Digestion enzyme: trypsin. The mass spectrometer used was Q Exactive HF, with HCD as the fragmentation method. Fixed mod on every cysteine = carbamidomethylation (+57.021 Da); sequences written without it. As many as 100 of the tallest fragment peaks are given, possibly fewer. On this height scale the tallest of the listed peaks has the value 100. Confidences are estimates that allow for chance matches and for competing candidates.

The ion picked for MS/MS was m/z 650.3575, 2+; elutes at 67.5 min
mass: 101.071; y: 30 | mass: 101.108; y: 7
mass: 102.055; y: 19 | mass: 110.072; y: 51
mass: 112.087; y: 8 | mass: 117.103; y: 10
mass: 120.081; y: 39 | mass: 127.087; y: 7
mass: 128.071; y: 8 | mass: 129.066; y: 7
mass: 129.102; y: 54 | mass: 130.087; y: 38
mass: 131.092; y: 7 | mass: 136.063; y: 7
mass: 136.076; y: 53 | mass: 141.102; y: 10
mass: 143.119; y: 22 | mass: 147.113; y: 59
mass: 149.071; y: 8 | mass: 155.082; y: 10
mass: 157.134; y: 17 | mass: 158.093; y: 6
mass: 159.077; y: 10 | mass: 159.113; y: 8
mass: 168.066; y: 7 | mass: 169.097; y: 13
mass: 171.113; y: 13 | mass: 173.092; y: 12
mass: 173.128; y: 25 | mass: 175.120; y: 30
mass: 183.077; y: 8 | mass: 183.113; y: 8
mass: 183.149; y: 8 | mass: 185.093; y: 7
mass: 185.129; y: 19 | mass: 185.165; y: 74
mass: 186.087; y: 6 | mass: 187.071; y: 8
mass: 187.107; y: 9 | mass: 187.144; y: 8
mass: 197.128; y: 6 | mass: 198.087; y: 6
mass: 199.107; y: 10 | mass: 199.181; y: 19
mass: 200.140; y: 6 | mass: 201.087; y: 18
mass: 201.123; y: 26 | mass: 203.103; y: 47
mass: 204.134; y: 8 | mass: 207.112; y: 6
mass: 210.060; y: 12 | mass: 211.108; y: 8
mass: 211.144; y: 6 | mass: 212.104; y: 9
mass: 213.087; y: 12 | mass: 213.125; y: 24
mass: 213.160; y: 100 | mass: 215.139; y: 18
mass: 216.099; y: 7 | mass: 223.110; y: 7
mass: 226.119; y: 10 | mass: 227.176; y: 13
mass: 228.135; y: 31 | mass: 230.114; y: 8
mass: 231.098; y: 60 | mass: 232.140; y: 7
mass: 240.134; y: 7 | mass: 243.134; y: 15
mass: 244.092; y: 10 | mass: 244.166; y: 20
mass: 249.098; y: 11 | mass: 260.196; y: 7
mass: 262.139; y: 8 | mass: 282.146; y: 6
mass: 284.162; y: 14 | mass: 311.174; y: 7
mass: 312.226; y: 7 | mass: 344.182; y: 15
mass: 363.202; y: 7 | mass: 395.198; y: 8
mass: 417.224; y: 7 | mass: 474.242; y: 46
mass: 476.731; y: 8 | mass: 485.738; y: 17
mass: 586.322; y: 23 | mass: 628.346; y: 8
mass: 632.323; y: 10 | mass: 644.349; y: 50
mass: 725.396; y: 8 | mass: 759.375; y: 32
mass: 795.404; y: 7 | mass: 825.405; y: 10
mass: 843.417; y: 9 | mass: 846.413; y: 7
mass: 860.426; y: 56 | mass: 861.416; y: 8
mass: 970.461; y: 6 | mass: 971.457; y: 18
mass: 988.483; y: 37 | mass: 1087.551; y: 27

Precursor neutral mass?
Result 1298.700 Da; calc: (m/z − 1.00728) × 2.

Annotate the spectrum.
175.120 [y1 +R], 232.140 [y2 +G], 417.224 [y4 +AN], 474.242 [y5 +G], 644.349 [y7 +GI], 759.375 [y8 +N(deam)], 860.426 [y9 +T], 988.483 [y10 +Q], 1087.551 [y11 +V], 213.160 [b2 +VL], 312.226 [b3 +V], 158.093 [y1-NH3], 971.457 [y10-NH3], 485.738 [y10-H2O^2], 185.165 [a2], 228.135 [internal GIG], 101.071 [imm Q], 112.087 [imm R-NH3]

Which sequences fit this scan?
VLVQTN(deam)GIGANGR
How sure: firm
Alternatives: -

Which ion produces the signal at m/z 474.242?
m/z 474.242 is labelled y5, which refers to the last 5 residues (GANGR), charge 1+.